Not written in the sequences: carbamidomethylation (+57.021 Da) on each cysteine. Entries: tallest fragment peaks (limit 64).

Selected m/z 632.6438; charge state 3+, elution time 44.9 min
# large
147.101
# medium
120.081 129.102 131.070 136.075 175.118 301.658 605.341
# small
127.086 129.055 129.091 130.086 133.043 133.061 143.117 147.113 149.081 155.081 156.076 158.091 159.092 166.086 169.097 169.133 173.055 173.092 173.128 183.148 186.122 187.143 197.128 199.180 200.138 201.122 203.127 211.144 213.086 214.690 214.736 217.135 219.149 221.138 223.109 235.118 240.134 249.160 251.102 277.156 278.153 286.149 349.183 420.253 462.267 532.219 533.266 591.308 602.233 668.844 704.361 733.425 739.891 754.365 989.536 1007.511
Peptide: DGAFNPISSPGVYELSSR, 0.85
Chemical formula: C83H126N22O29
Calculated mass: 1894.9061 Da
Bonds covered: 7 of 17
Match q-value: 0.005
Interpreted peaks:
- 136.075: Y immonium
- 120.081: F immonium
- 175.118: y1
- 754.365: y6
- 462.267: y4
- 173.055: b2
- 158.091: y1-NH3
- 1007.511: y9
- 591.308: y5
- 349.183: y3

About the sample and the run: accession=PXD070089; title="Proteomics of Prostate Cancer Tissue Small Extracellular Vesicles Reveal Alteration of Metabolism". The biological material was derived from Mus musculus. Experimental condition: material: prostate tissue small extracellular vesicles; extract: ultracentrifugation with iodixanol density cushion. For digestion, trypsin was used. How were the spectra acquired? On Q Exactive HF, using HCD.